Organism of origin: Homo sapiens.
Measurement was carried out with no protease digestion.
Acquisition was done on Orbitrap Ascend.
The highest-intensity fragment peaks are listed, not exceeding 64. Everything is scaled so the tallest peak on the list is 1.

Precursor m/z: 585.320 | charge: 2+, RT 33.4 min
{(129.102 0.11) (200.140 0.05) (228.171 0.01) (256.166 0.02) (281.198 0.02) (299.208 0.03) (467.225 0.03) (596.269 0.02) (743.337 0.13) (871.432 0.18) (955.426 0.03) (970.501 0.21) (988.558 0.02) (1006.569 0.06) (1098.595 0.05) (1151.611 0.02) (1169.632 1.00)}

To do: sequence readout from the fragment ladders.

The 2+ precursor ion, m/z 585.320, has neutral mass 1168.625 Da.

y ladder (C-terminus first), start = water + proton (19.018):
y? 467.225: +448.207 = a gap (residues unknown)
y? 596.269: +129.044 = E
y? 743.337: +147.068 = F
y? 871.432: +128.095 = K
y? 970.501: +99.069 = V
y? 1098.595: +128.094 = K
What remains between the final y ion and the whole peptide (MH+)? 71.04 = A

Stepping through the b ions from the N-terminus, beginning from a proton (1.007):
b2 200.140: +199.133 = maybe A + K; order not shown
b3 299.208: +99.068 = V
b? 988.558: +689.350 = a gap (residues unknown)
From the last b ion up to MH+ less water: 163.06 = Y

Across the two ladders, b 988.558 to the complement of y 467.225: 285.14 = maybe E + R, or V + W; order not shown

These singly charged ions give only part of the sequence: AKVKFE(285.14 Da)Y.

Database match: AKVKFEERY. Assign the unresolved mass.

285.14 = ER (calculated 285.144)
Peptide mass: 1168.624 Da (calculated).

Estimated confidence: 0.99
Peaks accounted for: 200.140 b2; 281.198 b3-H2O; 299.208 b3; 467.225 y3; 596.269 y4; 743.337 y5; 871.432 y6; 970.501 y7; 988.558 b8; 1098.595 y8; 1169.632 precursor